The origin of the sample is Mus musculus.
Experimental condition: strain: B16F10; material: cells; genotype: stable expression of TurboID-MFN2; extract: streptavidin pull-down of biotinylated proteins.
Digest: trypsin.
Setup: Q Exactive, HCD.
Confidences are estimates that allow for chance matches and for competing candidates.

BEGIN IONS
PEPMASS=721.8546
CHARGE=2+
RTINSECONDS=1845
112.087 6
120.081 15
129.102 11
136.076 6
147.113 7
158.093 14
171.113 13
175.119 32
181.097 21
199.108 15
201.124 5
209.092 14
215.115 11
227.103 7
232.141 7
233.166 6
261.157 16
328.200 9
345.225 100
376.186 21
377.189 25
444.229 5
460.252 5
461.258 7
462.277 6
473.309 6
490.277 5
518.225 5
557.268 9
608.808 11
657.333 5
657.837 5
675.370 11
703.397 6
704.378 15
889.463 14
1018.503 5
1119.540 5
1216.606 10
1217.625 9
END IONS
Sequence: EPPTEDVSDLVNK - 0.99
PTMs: none | Formula: C61H99N15O25 | Bond coverage: 8 of 12 | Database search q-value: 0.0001 | Order taken from the database: P3-T4, D6-V7, S8-D9, L10-V11
Annotated peaks: 147.11: y1 +K, 261.16: y2 +N, 473.31: y4 +LV, 675.37: y6 +SD, 889.46: y8 +DV, 1018.50: y9 +E, 1216.61: y11 +PT, 608.81: y11 2+, 657.33: y12 2+ +P, 227.10: b2 +EP, 129.10: y1-H2O, 209.09: b2-H2O, 199.11: a2, 657.84: y12 2+ isotope